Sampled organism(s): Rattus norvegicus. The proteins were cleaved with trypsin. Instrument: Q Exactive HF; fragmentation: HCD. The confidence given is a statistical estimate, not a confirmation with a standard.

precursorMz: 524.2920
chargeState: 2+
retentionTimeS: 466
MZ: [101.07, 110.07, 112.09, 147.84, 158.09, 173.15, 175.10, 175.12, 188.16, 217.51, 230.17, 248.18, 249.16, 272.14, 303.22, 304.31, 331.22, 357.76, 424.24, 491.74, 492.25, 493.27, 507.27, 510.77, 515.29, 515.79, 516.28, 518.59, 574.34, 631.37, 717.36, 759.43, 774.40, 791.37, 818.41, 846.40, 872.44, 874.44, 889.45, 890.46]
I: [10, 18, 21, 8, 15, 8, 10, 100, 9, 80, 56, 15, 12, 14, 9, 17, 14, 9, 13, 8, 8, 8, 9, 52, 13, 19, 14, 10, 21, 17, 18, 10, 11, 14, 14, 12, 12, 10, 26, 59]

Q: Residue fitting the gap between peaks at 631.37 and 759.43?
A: Measured gap 128.06 versus residue mass 128.06: a match to glutamine (Q).

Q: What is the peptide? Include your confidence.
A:
  [+229.1629]-TGSVGQNR, 0.95

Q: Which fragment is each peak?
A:
175.12,y1
717.36,y7
331.22,b1
574.34,b4
631.37,b5
759.43,b6
158.09,y1-NH3
272.14,y2-NH3
303.22,a1
515.29,precursor-H2O++
101.07,imm Q
112.09,imm R-NH3
230.17,tag ion